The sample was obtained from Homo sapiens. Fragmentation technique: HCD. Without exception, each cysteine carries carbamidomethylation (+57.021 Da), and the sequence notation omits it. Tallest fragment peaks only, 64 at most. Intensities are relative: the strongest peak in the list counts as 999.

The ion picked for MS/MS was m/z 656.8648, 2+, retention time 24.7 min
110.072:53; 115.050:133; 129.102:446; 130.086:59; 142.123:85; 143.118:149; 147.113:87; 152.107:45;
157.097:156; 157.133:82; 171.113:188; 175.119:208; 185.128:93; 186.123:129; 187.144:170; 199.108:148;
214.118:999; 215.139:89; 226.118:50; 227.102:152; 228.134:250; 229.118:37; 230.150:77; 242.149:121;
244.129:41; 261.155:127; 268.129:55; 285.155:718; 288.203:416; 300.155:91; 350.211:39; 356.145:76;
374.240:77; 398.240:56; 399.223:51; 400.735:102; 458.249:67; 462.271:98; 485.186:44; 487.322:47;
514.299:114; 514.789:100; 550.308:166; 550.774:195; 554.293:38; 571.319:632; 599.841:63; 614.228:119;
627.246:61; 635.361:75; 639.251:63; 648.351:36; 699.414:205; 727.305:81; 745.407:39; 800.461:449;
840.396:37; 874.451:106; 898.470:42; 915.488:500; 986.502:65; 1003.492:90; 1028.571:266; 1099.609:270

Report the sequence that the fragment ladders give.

Precursor record: m/z 656.8648 | charge 2+ | neutral mass 1311.715 Da.

y series read C-terminus first; origin at water plus a proton (19.018):
y1 175.119: +156.101 = R
y2 288.203: +113.084 = L/I
y4 514.299: +226.096 = a gap (could be E + P, in either order)
y5 571.319: +57.020 = G
y6 699.414: +128.095 = K
y7 800.461: +101.047 = T
y8 915.488: +115.027 = D
y9 1028.571: +113.083 = L/I
y10 1099.609: +71.038 = A
Step from the final y ion to the whole peptide (MH+): 213.11 = a gap (could be G + R, or N + V, in either order)

b series, reading in from the N-terminus, initial value a proton (1.007):
b 115.050: +114.043 = possibly N, or G + G
b 214.118: +99.068 = V
b 285.155: +71.037 = A
b 398.240: +113.085 = L/I

These singly charged ions give only part of the sequence: <gap 114.043>VALDTKG<gap 226.096>LR. Read L as L or I.

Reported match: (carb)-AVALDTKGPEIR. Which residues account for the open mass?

(carb)-A weighs 114.043, for the gap of 114.043.
PE weighs 226.095, for the gap of 226.096.
The whole peptide comes to 1311.715 Da, against 1311.715 measured.

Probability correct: 0.99
What each peak is: y1 at 175.119, y2 at 288.203, y4 at 514.299, y5 at 571.319, y6 at 699.414, y6^2 at 350.211, y7 at 800.461, y7^2 at 400.735, y8 at 915.488, y8^2 at 458.249, y9 at 1028.571, y9^2 at 514.789, y10 at 1099.609, y10^2 at 550.308, y11^2 at 599.841, b1 at 115.050, b2 at 214.118, b3 at 285.155, b4 at 398.240, y5-NH3 at 554.293, y8-NH3 at 898.470, a2 at 186.123, parent-NH3^2 at 648.351, VA-CO internal at 143.118, AL-CO internal at 157.133, VA internal at 171.113, AL internal at 185.128, PE-CO internal at 199.108, PE internal at 227.102, LD internal at 229.118, TK internal at 230.150, ALD internal at 300.155, VALD internal at 399.223